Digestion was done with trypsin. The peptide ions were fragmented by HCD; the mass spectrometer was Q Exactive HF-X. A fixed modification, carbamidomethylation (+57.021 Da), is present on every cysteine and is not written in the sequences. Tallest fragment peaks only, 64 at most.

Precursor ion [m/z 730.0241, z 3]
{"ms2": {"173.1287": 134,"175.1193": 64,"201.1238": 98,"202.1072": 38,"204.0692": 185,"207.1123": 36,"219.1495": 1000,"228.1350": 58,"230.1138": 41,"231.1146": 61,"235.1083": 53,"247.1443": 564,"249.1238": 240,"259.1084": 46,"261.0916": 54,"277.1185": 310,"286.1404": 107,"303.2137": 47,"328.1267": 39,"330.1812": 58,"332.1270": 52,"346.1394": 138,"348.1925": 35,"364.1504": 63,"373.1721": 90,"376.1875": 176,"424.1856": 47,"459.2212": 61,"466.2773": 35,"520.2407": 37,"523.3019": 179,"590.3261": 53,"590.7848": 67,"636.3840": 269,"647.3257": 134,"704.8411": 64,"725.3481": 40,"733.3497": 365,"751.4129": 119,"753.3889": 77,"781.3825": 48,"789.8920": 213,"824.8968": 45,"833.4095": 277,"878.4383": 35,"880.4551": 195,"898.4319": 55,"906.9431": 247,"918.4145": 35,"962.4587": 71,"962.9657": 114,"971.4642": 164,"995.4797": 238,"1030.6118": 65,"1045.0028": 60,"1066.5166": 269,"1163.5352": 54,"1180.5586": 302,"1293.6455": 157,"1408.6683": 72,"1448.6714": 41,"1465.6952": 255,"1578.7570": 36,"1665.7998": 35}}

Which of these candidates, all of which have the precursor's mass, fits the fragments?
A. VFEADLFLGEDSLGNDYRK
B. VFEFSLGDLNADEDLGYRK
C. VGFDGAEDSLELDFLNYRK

Option B. How many b and y ions match? 7 for A, 24 for B and 3 for C.

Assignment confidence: high
Peak annotations: y2 (303.2137); y3 (466.2773); y4 (523.3019); y5 (636.3840); y6 (751.4129); y7 (880.4551); y8 (995.4797); y9 (1066.5166); y10 (1180.5586); y10^2+ (590.7848); y11 (1293.6455); y11^2+ (647.3257); y12 (1408.6683); y12^2+ (704.8411); y13 (1465.6952); y13^2+ (733.3497); y14^2+ (789.8920); y15 (1665.7998); y15^2+ (833.4095); y16^2+ (906.9431); y17^2+ (971.4642); y18^2+ (1045.0028); b2 (247.1443); b3 (376.1875); y10-NH3 (1163.5352); y13-NH3 (1448.6714); y14-NH3^2+ (781.3825); y15-NH3^2+ (824.8968); y16-NH3^2+ (898.4319); y17-H2O^2+ (962.4587); a2 (219.1495); a3 (348.1925); SL-CO internal (173.1287); SL internal (201.1238); FS-CO internal (207.1123); LN internal (228.1350); FS internal (235.1083); FE-CO internal (249.1238); FE-H2O internal (259.1084); FE internal (277.1185); LGD internal (286.1404); EFS-H2O internal (346.1394); EFS internal (364.1504); SLGD internal (373.1721); FEF internal (424.1856); y17-H2O^2+ iso1 (962.9657)